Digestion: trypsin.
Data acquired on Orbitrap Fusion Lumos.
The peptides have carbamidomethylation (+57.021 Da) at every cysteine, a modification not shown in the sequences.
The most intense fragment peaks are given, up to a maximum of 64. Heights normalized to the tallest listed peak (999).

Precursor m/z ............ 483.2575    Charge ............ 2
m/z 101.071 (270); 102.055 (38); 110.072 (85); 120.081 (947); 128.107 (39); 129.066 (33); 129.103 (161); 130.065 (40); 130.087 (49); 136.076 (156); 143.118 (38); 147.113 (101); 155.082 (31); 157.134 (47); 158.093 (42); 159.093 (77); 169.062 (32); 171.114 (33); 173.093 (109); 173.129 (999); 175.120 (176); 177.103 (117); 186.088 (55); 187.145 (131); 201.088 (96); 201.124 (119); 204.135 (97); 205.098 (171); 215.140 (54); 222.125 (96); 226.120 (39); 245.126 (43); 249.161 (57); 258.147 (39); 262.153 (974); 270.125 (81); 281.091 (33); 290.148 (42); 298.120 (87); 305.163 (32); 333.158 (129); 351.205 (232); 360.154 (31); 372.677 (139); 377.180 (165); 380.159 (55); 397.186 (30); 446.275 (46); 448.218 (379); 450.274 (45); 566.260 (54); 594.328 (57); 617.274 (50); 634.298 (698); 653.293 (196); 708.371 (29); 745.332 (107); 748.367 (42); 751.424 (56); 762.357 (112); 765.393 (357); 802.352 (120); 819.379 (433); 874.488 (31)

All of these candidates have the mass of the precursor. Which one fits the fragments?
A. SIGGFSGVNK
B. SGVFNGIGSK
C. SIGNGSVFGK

Candidate C: SIGNGSVFGK. The matched b and y ions number 5 for A, 1 for B and 9 for C.

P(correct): 0.99
Fragment assignments: 120.081 is imm(F) | 129.103 is y1-H2O+ | 130.087 is y1-NH3+ | 147.113 is y1+ | 173.129 is a2+ | 201.124 is b2+ | 204.135 is y2+ | 258.147 is b3+ | 351.205 is y3+ | 450.274 is y4+ | 594.328 is y6+ | 708.371 is y7+ | 748.367 is y8-NH3+ | 765.393 is y8+